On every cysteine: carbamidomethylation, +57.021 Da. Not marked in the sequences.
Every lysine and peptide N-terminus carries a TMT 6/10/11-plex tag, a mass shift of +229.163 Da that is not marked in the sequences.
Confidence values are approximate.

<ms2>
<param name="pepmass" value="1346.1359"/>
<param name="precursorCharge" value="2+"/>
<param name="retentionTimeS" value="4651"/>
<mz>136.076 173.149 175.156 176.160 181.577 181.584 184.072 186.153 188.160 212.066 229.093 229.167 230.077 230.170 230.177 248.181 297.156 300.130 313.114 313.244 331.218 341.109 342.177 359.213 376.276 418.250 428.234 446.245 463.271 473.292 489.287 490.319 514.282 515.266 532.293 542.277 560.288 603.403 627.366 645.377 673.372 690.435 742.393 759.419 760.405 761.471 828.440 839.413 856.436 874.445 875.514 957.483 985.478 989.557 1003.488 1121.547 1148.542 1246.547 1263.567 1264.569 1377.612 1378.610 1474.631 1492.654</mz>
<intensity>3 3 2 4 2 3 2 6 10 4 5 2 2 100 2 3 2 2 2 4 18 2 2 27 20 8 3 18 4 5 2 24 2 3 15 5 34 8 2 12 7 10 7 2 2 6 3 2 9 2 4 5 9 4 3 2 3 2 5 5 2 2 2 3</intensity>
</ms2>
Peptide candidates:
* ESNIS[+79.9663]NEYDNNINNASINK - favoured, 80%
* ESNISNEY[+79.9663]DNNINNASINK - outside chance, 20%
Taxon: Plasmodium falciparum | Precursor neutral mass: 2690.257 Da
Fragment matches (top candidate): 376.276 y1; 490.319 y2; 603.403 y3; 690.435 y4; 761.471 y5; 875.514 y6; 989.557 y7; 359.213 b1; 446.245 b2; 560.288 b3; 673.372 b4; 473.292 y2-NH3; 428.234 b2-H2O; 542.277 b3-H2O; 742.393 b5-H3PO4; 856.436 b6-H3PO4; 985.478 b7-H3PO4; 1148.542 b8-H3PO4; 1263.567 b9-H3PO4; 1377.612 b10-H3PO4; 331.218 a1; 418.250 a2; 532.293 a3; 645.377 a4; 229.093 internal-NN; 230.077 internal-DN; 300.130 internal-NNA; 342.177 internal-NNI; 136.076 imm Y; 230.170 whole tag; 1264.569 b9-H3PO4 isotope; 1378.610 b10-H3PO4 isotope

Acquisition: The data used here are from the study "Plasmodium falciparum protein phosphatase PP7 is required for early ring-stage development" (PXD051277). Species sampled: Plasmodium falciparum 3D7. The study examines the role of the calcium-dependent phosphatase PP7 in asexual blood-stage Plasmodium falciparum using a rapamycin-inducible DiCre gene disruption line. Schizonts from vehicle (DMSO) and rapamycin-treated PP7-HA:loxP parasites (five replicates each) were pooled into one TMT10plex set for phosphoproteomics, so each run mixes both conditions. Recorded for this sample: strain: 3D7 DiCre PP7-HA:loxP; material: schizonts (saponin-lysed parasite pellet); medium: RPMI 1640 with Albumax II in human erythrocytes; extract: SMOAC phosphopeptide enrichment, basic reversed-phase fractionation; tmt channels: vehicle (DMSO) vs rapamycin-induced PP7 disruption, 5 each; fraction: fraction 4. Digestion was done with trypsin. Acquisition: HCD on Orbitrap Eclipse.